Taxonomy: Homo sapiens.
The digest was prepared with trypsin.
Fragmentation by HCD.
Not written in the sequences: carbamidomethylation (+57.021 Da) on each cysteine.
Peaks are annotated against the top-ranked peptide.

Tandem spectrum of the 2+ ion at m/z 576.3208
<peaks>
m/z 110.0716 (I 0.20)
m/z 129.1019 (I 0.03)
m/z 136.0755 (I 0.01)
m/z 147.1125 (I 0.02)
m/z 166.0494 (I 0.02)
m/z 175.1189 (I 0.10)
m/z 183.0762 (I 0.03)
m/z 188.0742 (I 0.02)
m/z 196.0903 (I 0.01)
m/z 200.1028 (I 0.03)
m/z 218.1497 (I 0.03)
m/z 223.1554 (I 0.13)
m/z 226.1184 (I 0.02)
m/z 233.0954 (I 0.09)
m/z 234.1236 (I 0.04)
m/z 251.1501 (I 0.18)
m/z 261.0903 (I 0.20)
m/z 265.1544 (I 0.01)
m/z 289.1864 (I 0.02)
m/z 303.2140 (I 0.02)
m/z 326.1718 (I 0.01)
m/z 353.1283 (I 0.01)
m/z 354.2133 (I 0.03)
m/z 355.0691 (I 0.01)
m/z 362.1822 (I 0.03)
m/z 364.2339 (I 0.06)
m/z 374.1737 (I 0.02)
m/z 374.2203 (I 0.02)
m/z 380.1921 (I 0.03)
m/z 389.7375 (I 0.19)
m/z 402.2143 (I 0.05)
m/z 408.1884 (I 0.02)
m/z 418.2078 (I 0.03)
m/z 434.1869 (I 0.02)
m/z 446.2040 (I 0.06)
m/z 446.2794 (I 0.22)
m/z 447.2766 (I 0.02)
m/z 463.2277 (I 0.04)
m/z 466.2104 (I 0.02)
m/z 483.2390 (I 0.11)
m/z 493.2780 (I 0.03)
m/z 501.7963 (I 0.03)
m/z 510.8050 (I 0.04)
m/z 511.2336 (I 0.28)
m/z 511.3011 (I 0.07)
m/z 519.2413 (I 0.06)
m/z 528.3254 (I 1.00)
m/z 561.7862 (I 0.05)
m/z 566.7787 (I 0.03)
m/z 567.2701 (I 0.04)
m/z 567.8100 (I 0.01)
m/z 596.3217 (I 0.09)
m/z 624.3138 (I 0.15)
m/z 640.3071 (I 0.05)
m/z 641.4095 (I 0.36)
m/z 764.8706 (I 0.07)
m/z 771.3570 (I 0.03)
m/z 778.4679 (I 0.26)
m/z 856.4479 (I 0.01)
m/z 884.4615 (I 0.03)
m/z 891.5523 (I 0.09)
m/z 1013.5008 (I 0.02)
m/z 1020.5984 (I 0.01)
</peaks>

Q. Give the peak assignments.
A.
* 175.1189 = y1 +R
* 303.2140 = y2 +K
* 528.3254 = y4 +PQ
* 641.4095 = y5 +I
* 778.4679 = y6 +H
* 389.7375 = y6(2+)
* 891.5523 = y7 +L
* 446.2794 = y7(2+)
* 1020.5984 = y8 +E
* 510.8050 = y8(2+)
* 261.0903 = b2 +ME
* 374.1737 = b3 +L
* 511.2336 = b4 +H
* 624.3138 = b5 +I
* 511.3011 = y4-NH3
* 501.7963 = y8-H2O(2+)
* 233.0954 = a2
* 483.2390 = a4
* 596.3217 = a5
* 567.8100 = prec-NH3(2+)
* 223.1554 = int. LH-CO
* 226.1184 = int. PQ
* 251.1501 = int. LH
* 354.2133 = int. PQK
* 362.1822 = int. ELH-H2O
* 364.2339 = int. LHI
* 380.1921 = int. ELH
* 493.2780 = int. ELHI
* 110.0716 = Imm-H

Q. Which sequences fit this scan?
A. MELHIPQKR, 99%

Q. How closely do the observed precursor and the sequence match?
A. m/z (calc) = 576.3213; error = -0.9 ppm.